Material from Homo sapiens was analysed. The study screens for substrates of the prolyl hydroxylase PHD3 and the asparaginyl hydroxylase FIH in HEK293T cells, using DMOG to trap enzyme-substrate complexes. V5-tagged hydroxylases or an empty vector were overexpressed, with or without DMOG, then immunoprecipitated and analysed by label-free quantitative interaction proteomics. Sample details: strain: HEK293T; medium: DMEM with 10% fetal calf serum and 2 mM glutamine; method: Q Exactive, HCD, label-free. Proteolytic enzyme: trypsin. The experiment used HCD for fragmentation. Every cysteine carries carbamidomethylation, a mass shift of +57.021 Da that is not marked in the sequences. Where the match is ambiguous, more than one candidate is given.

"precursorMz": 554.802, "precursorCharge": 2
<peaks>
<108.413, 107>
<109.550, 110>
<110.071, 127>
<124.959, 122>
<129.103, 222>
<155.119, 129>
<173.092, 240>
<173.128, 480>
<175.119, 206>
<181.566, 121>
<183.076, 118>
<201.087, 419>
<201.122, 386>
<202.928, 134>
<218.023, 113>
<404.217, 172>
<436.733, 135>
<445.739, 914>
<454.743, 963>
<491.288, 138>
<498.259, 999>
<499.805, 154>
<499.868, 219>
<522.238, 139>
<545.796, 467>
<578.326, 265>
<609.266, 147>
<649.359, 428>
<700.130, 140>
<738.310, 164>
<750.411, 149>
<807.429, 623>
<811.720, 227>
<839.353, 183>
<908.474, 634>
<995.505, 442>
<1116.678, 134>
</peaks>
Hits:
1. ISTGTASSTKR: 0.99
Calculated mass: 1107.5884 Da; Share of listed intensity explained: 69%; Bond coverage: 8 of 10; Order taken from the database: S8-K10
Assigned peaks: y10^2 (498.259) | y9^2 (454.743) | y9-H2O^2 (445.739) | y9 (908.474) | y8 (807.429) | a2 (173.128) | precursor-H2O^2 (545.796) | y10 (995.505) | y6 (649.359) | b2 (201.122) | y5 (578.326) | internal TA (173.092) | y1 (175.119) | y8^2 (404.217) | y7 (750.411) | y4 (491.288)